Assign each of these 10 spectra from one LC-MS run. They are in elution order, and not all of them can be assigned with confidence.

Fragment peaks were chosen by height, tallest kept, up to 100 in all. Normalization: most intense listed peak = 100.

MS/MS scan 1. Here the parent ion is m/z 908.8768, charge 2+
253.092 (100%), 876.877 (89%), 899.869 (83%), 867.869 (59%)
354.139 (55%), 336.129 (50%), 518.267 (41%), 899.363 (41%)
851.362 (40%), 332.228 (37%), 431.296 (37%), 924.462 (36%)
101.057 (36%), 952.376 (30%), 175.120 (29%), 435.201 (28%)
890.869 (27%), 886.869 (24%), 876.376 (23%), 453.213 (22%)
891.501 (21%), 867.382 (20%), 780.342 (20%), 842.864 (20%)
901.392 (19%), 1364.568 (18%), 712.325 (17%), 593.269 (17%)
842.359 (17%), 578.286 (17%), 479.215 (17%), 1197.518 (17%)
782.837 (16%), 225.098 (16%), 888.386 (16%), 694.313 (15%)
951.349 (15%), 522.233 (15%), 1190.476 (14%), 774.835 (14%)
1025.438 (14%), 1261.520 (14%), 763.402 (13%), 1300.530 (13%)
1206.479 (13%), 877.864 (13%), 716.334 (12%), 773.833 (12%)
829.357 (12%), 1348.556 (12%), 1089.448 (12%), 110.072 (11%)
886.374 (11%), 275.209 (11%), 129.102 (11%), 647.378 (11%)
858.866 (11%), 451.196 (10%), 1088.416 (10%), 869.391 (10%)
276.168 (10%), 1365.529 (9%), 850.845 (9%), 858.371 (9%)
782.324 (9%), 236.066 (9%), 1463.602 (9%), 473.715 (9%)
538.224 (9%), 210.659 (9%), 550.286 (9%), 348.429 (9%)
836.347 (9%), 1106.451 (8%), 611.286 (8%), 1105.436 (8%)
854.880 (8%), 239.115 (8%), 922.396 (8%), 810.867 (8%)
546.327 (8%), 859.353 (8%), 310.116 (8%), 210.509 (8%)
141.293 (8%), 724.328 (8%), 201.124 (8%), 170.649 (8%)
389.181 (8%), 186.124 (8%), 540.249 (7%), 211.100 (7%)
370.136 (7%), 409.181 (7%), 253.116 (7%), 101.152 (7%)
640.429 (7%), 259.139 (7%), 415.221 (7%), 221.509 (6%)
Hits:
- DHTVSATH(+15.99)GDM(+15.99)DQNTR (90%)
Modifications: oxidation on H8 and oxidation on M11
Backbone bonds with an ion: 13 of 15
Species: Marchantia polymorpha
Precursor neutral mass: 1815.739 Da
Marked peaks: 110.072 (immonium H); 175.120 (y1+); 201.124 (internal TV); 225.098 (a2+); 239.115 (internal HT); 253.092 (b2+); 259.139 (y2-NH3+); 276.168 (y2+); 336.129 (b3-H2O+); 354.139 (b3+); 435.201 (b4-H2O+); 453.213 (b4+); 518.267 (y4+); 522.233 (b5-H2O+); 540.249 (b5+); 593.269 (b6-H2O+); 611.286 (b6+); 694.313 (b7-H2O+); 712.325 (b7+); 716.334 (y6-CH4SO+); 773.833 (y14-H2O++); 780.342 (y6+); 782.837 (y14++); 842.359 (y15-H2O++); 842.864 (y15-NH3++); 851.362 (y15++); 876.877 (prec-CH4SO++); 888.386 (y8-CH4SO+); 899.869 (prec-H2O++); 922.396 (b9+); 952.376 (y8+); 1088.416 (y9-NH3+); 1105.436 (y9+); 1206.479 (y10+); 1364.568 (y12+); 1463.602 (y13+)

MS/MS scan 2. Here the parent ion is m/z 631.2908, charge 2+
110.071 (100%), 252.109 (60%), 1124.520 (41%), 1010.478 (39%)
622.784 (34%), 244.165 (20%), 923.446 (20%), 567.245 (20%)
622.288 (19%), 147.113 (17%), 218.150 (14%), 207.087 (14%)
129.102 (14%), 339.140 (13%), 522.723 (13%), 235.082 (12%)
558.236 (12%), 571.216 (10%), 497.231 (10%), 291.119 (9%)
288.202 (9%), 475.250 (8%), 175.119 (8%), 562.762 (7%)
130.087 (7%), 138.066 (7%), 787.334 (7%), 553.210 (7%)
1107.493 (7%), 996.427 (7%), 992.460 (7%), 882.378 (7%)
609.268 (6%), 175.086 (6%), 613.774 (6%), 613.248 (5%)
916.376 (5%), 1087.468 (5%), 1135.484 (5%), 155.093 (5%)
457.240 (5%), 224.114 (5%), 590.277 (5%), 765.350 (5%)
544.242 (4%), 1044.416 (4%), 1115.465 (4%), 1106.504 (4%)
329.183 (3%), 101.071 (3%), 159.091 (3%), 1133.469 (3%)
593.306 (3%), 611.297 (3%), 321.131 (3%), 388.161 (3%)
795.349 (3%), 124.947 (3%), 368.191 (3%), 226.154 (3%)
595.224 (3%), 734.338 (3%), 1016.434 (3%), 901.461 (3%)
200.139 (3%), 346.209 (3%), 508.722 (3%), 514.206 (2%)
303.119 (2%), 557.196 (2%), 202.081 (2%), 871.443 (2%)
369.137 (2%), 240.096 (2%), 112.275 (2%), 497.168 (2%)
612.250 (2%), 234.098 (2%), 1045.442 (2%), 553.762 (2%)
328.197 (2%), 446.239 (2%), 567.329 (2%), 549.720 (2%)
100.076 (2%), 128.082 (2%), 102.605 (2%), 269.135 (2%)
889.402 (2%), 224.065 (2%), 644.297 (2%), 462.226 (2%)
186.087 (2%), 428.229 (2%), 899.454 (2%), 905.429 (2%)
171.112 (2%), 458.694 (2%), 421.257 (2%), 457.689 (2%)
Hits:
- HNSPTLDEQAK with a sodium ion in place of a proton (+21.982 Da); the site is not settled (90%)
Species: Marchantia polymorpha
Precursor neutral mass: 1260.567 Da
Marked peaks: 101.071 (immonium Q); 110.071 (immonium H); 129.102 (y1-H2O+); 130.087 (y1-NH3+); 147.113 (y1+); 200.139 (y2-H2O+); 202.081 (internal NS); 218.150 (y2+); 224.114 (a2+); 234.098 (b2-H2O+); 235.082 (b2-NH3+); 252.109 (b2+); 321.131 (b3-H2O+); 328.197 (y3-H2O+); 329.183 (y3-NH3+); 339.140 (b3+); 346.209 (y3+); 457.240 (y4-H2O+); 458.694 (b8++); 462.226 (y8++); 475.250 (y4+); 497.231 (y9-NH3++); 514.206 (b9-NH3++); 522.723 (b9++); 549.720 (b10-NH3++); 553.762 (y10-H2O++); 558.236 (b10++); 562.762 (y10++); 595.224 (y5-NH3+); 622.288 (prec-H2O++); 622.784 (prec-NH3++); 787.334 (b7+); 905.429 (y8-H2O+); 916.376 (b8+); 923.446 (y8+); 992.460 (y9-H2O+); 1010.478 (y9+); 1106.504 (y10-H2O+); 1107.493 (y10-NH3+); 1115.465 (b10+); 1124.520 (y10+)

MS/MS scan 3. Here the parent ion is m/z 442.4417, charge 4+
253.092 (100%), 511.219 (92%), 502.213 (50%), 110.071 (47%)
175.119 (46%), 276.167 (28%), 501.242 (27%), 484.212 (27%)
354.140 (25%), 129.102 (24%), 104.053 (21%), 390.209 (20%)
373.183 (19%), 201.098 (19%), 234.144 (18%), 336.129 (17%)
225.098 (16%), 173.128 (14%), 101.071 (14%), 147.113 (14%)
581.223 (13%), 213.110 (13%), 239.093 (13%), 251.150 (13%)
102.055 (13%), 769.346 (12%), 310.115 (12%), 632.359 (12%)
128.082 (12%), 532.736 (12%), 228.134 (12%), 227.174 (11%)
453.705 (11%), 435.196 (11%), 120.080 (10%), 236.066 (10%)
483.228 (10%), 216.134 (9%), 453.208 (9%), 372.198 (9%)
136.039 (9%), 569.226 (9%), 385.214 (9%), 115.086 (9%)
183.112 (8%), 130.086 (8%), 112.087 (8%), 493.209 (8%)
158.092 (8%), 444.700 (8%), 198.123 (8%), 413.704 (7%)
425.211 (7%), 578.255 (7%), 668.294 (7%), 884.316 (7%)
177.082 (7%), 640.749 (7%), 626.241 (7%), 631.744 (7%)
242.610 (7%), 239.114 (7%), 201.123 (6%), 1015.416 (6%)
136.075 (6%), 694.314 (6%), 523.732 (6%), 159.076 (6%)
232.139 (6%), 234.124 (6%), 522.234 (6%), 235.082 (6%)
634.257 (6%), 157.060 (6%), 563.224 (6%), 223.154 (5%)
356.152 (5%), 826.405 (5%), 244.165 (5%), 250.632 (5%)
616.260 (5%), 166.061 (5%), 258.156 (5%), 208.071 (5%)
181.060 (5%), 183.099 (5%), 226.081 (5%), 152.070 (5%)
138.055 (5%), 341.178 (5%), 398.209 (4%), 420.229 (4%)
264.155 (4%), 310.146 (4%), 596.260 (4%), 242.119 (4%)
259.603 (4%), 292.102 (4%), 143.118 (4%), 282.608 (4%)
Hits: no reliable match
Precursor neutral mass: 1765.738 Da

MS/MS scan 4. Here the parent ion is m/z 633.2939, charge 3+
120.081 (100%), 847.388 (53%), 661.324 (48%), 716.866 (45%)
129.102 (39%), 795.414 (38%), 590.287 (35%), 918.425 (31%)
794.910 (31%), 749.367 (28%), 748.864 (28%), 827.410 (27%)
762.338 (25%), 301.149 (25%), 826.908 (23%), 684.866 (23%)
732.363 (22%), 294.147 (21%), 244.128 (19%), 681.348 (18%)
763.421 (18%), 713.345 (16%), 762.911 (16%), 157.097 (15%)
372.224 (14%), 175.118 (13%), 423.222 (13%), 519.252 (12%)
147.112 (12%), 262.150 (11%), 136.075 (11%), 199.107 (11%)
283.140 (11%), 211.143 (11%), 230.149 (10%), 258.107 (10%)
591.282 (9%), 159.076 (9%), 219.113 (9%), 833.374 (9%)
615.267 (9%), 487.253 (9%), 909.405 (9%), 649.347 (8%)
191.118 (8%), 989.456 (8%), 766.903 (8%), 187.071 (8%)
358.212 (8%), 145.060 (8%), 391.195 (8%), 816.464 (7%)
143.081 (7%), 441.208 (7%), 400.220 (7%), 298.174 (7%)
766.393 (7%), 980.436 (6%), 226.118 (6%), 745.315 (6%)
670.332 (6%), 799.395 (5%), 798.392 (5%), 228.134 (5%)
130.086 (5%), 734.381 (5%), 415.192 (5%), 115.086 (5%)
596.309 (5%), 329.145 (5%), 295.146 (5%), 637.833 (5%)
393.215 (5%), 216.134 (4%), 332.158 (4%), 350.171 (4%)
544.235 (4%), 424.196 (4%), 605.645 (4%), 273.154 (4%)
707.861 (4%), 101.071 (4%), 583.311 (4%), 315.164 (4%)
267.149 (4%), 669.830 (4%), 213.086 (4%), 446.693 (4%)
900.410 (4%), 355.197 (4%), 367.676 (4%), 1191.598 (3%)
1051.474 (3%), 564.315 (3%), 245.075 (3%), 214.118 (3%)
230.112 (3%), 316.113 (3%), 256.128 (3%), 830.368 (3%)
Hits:
- GNKDEAFFAAN(+0.98)AAAQESR (99%)
Modifications: deamidation on N11
Backbone bonds with an ion: 14 of 17
Precursor neutral mass: 1896.860 Da
Marked peaks: 101.071 (immonium Q); 120.081 (immonium F); 175.118 (y1+); 214.118 (internal AAA); 258.107 (internal AAN(+0.98)); 262.150 (y2+); 283.140 (b3-NH3+); 316.113 (internal DEA); 329.145 (internal AQE); 391.195 (y3+); 415.192 (b4+); 424.196 (y8++); 446.693 (b8-NH3++); 519.252 (y4+); 544.235 (b5+); 590.287 (y5+); 615.267 (b6+); 661.324 (y6+); 732.363 (y7+); 745.315 (b7-NH3+); 762.338 (b7+); 830.368 (y8-NH3+); 847.388 (y8+); 900.410 (y9-H2O+); 909.405 (b8+); 918.425 (y9+); 980.436 (b9+); 989.456 (y10+); 1051.474 (b10+)

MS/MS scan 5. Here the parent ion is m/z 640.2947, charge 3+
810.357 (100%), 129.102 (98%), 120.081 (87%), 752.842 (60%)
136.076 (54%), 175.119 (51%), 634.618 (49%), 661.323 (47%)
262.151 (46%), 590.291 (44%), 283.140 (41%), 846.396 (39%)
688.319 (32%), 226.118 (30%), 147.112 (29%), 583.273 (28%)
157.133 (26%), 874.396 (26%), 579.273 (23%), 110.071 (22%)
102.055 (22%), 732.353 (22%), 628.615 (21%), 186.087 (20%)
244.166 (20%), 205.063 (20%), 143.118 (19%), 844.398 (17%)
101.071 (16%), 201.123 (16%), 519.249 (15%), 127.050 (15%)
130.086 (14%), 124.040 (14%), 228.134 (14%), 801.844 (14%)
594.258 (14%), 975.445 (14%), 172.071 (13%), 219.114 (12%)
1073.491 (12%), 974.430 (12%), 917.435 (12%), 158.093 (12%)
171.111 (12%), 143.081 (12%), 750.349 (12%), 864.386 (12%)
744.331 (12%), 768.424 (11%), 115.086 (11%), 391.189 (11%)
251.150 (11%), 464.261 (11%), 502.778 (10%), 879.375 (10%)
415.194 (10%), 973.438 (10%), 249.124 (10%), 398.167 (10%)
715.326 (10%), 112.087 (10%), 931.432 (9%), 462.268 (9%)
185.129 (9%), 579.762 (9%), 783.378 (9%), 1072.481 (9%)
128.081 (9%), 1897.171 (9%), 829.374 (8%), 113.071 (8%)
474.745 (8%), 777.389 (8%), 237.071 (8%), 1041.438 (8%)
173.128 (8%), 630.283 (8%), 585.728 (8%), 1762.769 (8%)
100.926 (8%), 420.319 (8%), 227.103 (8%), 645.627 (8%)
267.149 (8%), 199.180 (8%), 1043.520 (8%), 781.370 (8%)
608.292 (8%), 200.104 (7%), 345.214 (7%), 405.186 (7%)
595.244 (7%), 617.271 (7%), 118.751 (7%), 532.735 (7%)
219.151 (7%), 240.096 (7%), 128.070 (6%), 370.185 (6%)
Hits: none found
Precursor neutral mass: 1917.862 Da

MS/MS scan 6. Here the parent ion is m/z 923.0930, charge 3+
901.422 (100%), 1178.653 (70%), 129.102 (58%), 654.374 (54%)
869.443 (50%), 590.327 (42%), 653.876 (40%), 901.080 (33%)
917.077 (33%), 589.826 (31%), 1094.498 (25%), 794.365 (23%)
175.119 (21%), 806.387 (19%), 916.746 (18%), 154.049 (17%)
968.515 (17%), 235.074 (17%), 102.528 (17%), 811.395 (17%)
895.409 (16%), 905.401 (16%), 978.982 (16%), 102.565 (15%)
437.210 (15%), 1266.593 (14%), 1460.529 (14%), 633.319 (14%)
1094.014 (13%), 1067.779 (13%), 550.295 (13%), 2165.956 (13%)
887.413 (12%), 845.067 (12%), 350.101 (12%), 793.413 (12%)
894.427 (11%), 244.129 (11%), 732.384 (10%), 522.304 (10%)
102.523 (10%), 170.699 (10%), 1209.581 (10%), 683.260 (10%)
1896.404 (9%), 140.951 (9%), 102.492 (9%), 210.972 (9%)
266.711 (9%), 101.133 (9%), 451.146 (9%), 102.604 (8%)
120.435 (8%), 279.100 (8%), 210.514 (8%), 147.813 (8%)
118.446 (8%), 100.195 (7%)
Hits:
- SM(+15.99)DTKDDENEYDKPIVHVESIER as its M+2 isotope (99%)
Modifications: oxidation on M2
Backbone bonds with an ion: 12 of 22
Species: Marchantia polymorpha
Precursor neutral mass: 2766.257 Da (M+2 peak)
Marked peaks: 175.119 (y1+); 235.074 (b2+); 244.129 (y4-NH3++); 350.101 (b3+); 451.146 (b4+); 589.826 (y10++); 590.327 (y10++ M+1); 633.319 (y5+); 653.876 (y11++); 654.374 (y11++ M+1); 732.384 (y6+); 869.443 (y7+); 916.746 (prec-NH3+++); 917.077 (prec-NH3+++ M+1); 968.515 (y8+); 978.982 (y16++); 1094.014 (y18++); 1178.653 (y10+)

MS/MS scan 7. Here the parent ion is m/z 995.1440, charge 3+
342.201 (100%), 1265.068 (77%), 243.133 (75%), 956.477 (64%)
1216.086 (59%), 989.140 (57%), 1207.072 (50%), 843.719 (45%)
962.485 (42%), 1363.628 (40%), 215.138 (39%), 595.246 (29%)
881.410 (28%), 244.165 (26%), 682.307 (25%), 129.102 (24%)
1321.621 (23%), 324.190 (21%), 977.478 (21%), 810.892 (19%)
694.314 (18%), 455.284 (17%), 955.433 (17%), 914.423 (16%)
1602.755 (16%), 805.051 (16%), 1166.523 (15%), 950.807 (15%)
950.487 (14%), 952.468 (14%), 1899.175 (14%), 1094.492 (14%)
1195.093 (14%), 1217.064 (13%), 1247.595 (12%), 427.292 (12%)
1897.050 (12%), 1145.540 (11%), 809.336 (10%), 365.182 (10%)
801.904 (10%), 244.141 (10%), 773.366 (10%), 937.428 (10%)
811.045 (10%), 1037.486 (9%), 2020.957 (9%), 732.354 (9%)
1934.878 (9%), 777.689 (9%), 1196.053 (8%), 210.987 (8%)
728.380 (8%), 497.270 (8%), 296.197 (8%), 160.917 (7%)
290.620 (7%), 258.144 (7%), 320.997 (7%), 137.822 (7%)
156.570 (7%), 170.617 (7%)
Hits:
- EIVLPTHEEESVKEPEAEKDVPSS(+79.97)PK (75%)
- EIVLPTHEEESVKEPEAEKDVPS(+79.97)SPK (15%)
Species: Marchantia polymorpha
Precursor neutral mass: 2982.410 Da
Marked peaks (first sequence): 129.102 (y1-H2O+); 215.138 (a2+); 243.133 (b2+); 244.165 (y2+); 258.144 (internal KE); 324.190 (b3-H2O+); 342.201 (b3+); 427.292 (a4+); 455.284 (b4+); 497.270 (y5-H3PO4+); 595.246 (y5+); 682.307 (y12++); 694.314 (y6+); 801.904 (b14-H2O++); 809.336 (y7+); 881.410 (y23+++); 937.428 (y8+); 962.485 (prec-H3PO4+++); 989.140 (prec-H2O+++); 1195.093 (b21++); 1216.086 (y22-H3PO4++); 1265.068 (y22++); 1321.621 (y23++)

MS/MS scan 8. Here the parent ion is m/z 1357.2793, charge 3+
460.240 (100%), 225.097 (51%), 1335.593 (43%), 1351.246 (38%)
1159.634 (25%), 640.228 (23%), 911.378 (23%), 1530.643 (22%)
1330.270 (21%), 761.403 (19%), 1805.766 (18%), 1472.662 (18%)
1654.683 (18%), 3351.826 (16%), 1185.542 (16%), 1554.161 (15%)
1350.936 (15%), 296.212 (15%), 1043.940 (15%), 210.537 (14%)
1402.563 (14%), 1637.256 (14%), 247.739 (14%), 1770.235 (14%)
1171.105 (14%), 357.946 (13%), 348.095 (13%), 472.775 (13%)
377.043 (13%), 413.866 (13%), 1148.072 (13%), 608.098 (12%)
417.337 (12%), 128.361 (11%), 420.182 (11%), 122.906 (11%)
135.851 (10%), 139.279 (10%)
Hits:
- SHGQDDSALSEQFQGLSTSDKPSSQM(+15.99)NVQSDSTLPSEK as its M+1 isotope (45%)
- SHGQDDSALSEQFQGLSTSDKPSSQM(+15.99)N(+0.98)VQSDSTLPSEK (10%)
Precursor neutral mass: 4068.816 Da (M+1 peak)
Marked peaks (first sequence): 225.097 (b2+); 460.240 (y4+); 640.228 (b6+); 761.403 (y7+); 911.378 (b9+); 1350.936 (prec-H2O+++); 1351.246 (prec-NH3+++); 1402.563 (b13+); 1530.643 (b14+); 1654.683 (b31++)

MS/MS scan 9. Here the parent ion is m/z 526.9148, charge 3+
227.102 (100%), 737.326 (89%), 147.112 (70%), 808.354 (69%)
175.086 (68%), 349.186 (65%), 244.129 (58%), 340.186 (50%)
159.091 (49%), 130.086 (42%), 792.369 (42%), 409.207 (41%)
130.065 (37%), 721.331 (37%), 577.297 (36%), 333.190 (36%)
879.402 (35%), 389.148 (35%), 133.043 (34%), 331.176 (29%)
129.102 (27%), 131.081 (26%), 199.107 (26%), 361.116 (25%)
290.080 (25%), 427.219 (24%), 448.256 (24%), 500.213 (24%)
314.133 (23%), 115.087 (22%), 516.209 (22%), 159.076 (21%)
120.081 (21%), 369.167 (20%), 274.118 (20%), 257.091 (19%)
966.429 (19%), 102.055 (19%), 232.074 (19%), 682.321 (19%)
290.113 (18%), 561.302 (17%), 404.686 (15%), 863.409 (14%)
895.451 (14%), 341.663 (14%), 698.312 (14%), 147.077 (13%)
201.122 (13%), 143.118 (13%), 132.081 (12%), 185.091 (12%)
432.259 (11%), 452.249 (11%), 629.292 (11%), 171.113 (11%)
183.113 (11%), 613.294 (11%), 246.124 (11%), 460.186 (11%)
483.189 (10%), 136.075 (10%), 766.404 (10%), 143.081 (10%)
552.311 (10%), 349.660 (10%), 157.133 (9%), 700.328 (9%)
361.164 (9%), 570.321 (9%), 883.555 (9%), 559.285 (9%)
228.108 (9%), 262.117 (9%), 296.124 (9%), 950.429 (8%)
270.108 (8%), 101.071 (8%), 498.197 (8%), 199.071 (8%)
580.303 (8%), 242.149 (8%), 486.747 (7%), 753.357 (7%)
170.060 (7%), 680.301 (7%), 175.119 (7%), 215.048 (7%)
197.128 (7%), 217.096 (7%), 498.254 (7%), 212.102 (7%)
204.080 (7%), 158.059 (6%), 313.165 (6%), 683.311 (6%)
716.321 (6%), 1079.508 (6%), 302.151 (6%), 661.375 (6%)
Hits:
- WSPELSAAC(+57.02)EVW(+15.99)K (75%)
Precursor neutral mass: 1577.723 Da
Marked peaks: 102.055 (immonium E); 129.102 (y1-H2O+); 130.086 (y1-NH3+); 133.043 (immonium C(cam)); 147.112 (y1+); 159.091 (immonium W); 246.124 (a2+); 274.118 (b2+); 296.124 (internal SPE-H2O); 314.133 (internal SPE); 331.176 (y2-H2O+); 340.186 (internal PEL); 349.186 (y2+); 361.116 (internal AC(+57.02)E); 369.167 (y5++); 389.148 (internal C(+57.02)EV); 404.686 (y6++); 427.219 (internal SPEL); 448.256 (y3+); 460.186 (internal AC(+57.02)EV); 498.254 (internal PELSA); 500.213 (b4+); 559.285 (y4-H2O+); 577.297 (y4+); 613.294 (b5+); 682.321 (b6-H2O+); 700.328 (b6+); 737.326 (y5+); 753.357 (b7-H2O+); 879.402 (y7+); 966.429 (y8+); 1079.508 (y9+)

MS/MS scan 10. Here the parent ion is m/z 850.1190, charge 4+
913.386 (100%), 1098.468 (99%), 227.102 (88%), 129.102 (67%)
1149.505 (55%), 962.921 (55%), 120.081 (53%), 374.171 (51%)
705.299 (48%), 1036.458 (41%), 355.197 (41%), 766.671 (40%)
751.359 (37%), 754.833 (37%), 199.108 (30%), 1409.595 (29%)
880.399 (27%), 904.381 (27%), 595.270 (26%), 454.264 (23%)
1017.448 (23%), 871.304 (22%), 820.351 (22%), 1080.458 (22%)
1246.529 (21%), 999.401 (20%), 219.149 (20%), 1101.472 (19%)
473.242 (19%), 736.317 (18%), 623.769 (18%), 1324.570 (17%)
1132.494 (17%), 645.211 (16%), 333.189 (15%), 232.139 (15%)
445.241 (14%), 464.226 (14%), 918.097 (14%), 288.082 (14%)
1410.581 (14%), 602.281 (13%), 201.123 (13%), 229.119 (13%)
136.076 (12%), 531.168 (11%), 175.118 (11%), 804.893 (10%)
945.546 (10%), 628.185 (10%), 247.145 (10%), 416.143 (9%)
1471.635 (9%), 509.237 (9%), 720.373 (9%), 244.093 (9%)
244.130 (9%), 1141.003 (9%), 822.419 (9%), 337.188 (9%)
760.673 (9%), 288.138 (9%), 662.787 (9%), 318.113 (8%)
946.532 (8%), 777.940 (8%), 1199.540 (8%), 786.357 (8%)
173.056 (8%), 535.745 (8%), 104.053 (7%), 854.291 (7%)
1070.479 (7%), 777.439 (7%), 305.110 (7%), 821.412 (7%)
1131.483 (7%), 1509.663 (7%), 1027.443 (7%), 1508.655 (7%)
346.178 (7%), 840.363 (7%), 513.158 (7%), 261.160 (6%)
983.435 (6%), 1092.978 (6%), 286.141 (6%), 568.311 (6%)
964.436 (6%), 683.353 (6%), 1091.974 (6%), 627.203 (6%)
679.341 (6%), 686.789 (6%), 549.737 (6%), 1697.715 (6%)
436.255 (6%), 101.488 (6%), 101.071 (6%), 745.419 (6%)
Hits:
- DGDQDNPEKVPEFVEGMVYNDHEGVMMTGR as its M+2 isotope (99%)
Modifications: none
Backbone bonds with an ion: 24 of 29
Species: Marchantia polymorpha
Precursor neutral mass: 3396.447 Da (M+2 peak)
Marked peaks: 101.071 (immonium Q); 104.053 (immonium M); 120.081 (immonium F); 136.076 (immonium Y); 173.056 (b2+); 175.118 (y1+); 199.108 (internal PE-CO); 201.123 (internal VE-CO); 219.149 (internal FV-CO); 227.102 (internal PE); 229.119 (internal VE); 232.139 (y2+); 244.093 (internal DQ); 247.145 (internal FV); 286.141 (internal VEG); 288.082 (b3+); 288.138 (internal GMV); 318.113 (internal EGM); 333.189 (y3+); 337.188 (internal PEK-H2O); 355.197 (internal PEK); 374.171 (internal PEF); 416.143 (b4+); 454.264 (internal PEKV); 464.226 (y4+); 473.242 (internal VPEF); 509.237 (y9++); 513.158 (b5-H2O+); 531.168 (b5+); 549.737 (b10++); 595.270 (y5+); 602.281 (internal PEFVE); 623.769 (y11++); 627.203 (b6-H2O+); 628.185 (b6-NH3+); 645.211 (b6+); 662.787 (b12++); 705.299 (y12++); 736.317 (b13++); 751.359 (y7+); 754.833 (y13++); 766.671 (y20+++); 820.351 (y14++); 871.304 (b8+); 880.399 (y8+); 904.381 (y16-H2O++); 913.386 (y16++); 962.921 (y17++); 999.401 (b9+); 1017.448 (y9+); 1027.443 (y18-H2O++); 1036.458 (y18++); 1070.479 (a10+); 1080.458 (b10-H2O+); 1091.974 (y19-H2O++); 1098.468 (b10+); 1132.494 (y10+); 1141.003 (y20-NH3++); 1149.505 (y20++); 1246.529 (y11+); 1324.570 (b12+); 1409.595 (y12+); 1471.635 (b13+); 1508.655 (y13+); 1509.663 (y13+ M+1)

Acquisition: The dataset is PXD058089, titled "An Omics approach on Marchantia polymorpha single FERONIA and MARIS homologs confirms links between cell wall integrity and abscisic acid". Species of origin: Marchantia polymorpha. Sample conditions: run type: fraction series; material: thallus with rhizoids; pooled conditions: Tak-1, Tak-2, Mpfer-1, Mpmri-1; extract: strong cation exchange fractionation; fraction: SCX fraction 7. The proteins had been digested by trypsin. The peptide ions were fragmented by HCD; the mass spectrometer was Q Exactive Plus.